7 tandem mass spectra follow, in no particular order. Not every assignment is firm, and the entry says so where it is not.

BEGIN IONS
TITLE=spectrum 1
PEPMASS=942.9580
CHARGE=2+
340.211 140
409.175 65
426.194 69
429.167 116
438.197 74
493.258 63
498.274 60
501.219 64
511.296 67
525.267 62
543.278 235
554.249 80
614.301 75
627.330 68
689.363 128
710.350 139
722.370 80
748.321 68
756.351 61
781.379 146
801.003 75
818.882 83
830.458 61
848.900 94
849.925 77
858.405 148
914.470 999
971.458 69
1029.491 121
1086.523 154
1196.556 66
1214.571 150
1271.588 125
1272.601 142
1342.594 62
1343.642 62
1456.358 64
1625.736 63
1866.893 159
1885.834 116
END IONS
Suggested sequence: AVSVGEAGGAGDPGAAAGDSLR
Posterior probability: 0.90
Theoretical neutral mass: 1883.8973 Da
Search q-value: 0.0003
Interpreted peaks: b6-H2O (525.267) | b6 (543.278) | y7 (689.363) | b9-H2O (710.350) | y18-NH3++ (756.351) | b10-H2O (781.379) | y20-H2O++ (848.900) | y10 (914.470) | b12 (971.458) | y11 (1029.491) | y12 (1086.523) | b15 (1196.556) | y14 (1214.571) | y15 (1271.588) | y15 M+1 (1272.601)

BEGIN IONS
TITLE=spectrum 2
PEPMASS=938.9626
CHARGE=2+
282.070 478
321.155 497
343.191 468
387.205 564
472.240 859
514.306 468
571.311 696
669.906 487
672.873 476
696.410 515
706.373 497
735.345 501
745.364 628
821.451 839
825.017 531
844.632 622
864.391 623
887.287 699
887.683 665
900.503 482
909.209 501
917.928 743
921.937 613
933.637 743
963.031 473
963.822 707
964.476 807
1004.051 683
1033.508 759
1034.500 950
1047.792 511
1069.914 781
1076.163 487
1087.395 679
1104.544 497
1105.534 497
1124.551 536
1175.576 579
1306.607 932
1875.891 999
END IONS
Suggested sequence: TVVDGVMAAAVEMVEEAR
Posterior probability: 0.90
Theoretical neutral mass: 1875.9070 Da
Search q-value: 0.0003
Interpreted peaks: b5 (472.240) | b6 (571.311) | y9 (1033.508) | y10 (1104.544) | y11 (1175.576) | y12 (1306.607)

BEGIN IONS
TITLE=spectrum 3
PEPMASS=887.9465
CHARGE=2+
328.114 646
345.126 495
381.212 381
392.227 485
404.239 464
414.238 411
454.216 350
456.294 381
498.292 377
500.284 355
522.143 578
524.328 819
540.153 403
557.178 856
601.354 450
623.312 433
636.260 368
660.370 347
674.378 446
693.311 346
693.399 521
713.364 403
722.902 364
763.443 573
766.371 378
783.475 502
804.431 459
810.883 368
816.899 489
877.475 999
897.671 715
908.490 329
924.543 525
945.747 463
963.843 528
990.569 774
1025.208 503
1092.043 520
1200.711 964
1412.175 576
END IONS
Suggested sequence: DDTQDPILNSIATIMK
Posterior probability: 0.90
Theoretical neutral mass: 1773.8819 Da
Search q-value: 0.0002
Interpreted peaks: b5-H2O (557.178) | y7 (763.443) | y8 (877.475) | y9 (990.569) | y11 (1200.711)

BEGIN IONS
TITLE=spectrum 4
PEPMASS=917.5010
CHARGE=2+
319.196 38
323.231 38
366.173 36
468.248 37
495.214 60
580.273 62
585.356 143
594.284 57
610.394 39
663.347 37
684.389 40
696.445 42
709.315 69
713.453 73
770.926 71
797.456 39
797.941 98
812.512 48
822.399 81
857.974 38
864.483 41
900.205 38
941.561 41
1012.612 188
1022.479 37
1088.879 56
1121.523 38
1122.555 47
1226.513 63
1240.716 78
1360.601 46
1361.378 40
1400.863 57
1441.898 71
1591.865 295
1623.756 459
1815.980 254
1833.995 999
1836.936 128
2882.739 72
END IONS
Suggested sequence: ELHDVDLAEVKPLVEK
Posterior probability: 0.99
Theoretical neutral mass: 1832.9884 Da
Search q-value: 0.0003
Interpreted peaks: b4 (495.214) | y5 (585.356) | b5 (594.284) | b6 (709.315) | y6 (713.453) | b14-H2O++ (770.926) | y7 (812.512) | b7 (822.399) | y8 (941.561) | y9 (1012.612) | b9 (1022.479) | y11 (1240.716) | y14 (1591.865) | p (1833.995)

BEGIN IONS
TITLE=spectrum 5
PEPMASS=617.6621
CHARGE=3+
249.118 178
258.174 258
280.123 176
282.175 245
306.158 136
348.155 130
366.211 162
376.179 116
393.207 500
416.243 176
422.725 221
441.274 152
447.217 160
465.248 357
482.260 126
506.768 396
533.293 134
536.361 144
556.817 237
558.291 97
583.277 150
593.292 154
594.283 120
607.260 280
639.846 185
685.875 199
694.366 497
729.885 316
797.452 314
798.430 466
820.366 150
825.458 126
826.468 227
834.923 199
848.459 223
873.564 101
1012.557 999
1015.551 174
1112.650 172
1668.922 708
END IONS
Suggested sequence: (pyro)-QAPLAEFVPAHVAFDKK
Posterior probability: 0.90
Theoretical neutral mass: 1849.9727 Da
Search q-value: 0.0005
Interpreted peaks: b3 (280.123) | int AEF (348.155) | b4-NH3 (376.179) | b4 (393.207) | b5-NH3 (447.217) | int PLAEF (558.291) | b6 (593.292) | y12++ (694.366) | y13++ (729.885) | y7-H2O (826.468) | y9 (1012.557) | y15 (1668.922)

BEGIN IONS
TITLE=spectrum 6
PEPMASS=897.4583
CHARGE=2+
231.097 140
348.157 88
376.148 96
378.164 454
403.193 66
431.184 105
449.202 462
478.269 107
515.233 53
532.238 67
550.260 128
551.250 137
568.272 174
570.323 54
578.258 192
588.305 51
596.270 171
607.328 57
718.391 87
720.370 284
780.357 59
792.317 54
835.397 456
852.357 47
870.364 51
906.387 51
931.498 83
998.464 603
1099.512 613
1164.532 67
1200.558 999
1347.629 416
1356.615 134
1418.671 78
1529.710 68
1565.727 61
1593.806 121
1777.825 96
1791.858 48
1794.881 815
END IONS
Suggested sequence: LSKEEFENVWNLASK
Posterior probability: 0.60
Other contenders: none of these (0.40)
Interpreted peaks: y6 (718.391) | y8 (931.498) | y13 (1593.806)

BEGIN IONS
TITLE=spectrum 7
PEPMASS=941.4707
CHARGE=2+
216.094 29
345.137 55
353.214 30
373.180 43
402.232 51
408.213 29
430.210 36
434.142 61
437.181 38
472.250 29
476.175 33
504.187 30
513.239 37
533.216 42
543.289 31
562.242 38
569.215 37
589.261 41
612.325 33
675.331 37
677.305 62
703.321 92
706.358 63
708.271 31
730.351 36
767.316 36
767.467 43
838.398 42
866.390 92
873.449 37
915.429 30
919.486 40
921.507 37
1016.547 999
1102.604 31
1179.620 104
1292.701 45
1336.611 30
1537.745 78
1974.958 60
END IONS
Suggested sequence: GLVC(cam)C(cam)LYPPGAFVSVSR
Posterior probability: 0.90
Theoretical neutral mass: 1880.9277 Da
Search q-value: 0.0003
Interpreted peaks: b4 (430.210) | int C(cam)LY (437.181) | int PGAFV (472.250) | int LVC(cam)C(cam) (533.216) | a6 (675.331) | b6 (703.321) | b7 (866.390) | y9 (919.486) | y10 (1016.547) | y11 (1179.620) | y12 (1292.701)

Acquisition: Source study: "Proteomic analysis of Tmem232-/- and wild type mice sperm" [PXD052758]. The sample was sourced from Mus musculus. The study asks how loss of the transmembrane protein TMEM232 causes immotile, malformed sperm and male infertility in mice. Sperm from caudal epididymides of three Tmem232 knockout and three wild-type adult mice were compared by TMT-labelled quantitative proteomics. The proteins had been digested by trypsin. Mass spectrometer: timsTOF Pro. Note that fragments of known charge are reported as if singly charged.